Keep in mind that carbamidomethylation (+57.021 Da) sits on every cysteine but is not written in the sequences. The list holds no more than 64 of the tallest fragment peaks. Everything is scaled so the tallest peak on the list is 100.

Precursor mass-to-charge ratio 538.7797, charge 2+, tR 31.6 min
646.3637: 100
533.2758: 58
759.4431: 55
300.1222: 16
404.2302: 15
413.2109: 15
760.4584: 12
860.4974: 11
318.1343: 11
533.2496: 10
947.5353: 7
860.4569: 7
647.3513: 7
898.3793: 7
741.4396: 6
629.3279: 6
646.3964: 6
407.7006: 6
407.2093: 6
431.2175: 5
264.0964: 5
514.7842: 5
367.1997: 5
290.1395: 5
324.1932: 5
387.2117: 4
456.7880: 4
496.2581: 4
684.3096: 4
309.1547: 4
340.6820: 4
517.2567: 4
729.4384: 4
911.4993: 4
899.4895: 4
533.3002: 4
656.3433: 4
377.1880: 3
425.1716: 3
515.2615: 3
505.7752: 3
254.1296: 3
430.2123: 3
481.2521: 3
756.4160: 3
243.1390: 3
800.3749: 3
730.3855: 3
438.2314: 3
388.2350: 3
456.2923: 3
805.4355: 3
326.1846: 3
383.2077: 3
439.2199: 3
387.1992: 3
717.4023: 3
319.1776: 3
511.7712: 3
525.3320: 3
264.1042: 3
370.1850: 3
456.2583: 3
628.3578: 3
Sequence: (ac)-SSTLLEQTR (0.99)
Modified residues: acetylation on the N-terminus | Chemical formula: C44H77N13O18 | Mass error: -5.7 ppm | Backbone bonds with an ion: 6 of 8 | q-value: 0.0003 | Order not fixed by the main ion series: Q7-R9
Peak labels: y3 (404.2302), y4 (533.2758), y5 (646.3637), y6 (759.4431), y7 (860.4974), y8 (947.5353), b3 (318.1343), b4 (431.2175), y3-NH3 (387.1992), y4-H2O (515.2615), y5-H2O (628.3578), y5-NH3 (629.3279), y6-H2O (741.4396), b3-H2O (300.1222), b4-H2O (413.2109), a3 (290.1395), LE internal (243.1390)

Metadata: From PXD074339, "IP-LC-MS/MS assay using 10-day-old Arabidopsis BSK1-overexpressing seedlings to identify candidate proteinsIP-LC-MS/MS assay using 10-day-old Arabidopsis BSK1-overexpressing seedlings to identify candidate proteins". In terms of species, the sample is from Arabidopsis thaliana. Sample details: material: seedlings; time: 10 days; extract: anti-GFP immunoprecipitation. Peptides were produced with trypsin as the protease. The instrument was timsTOF Pro, and the fragmentation method was CID.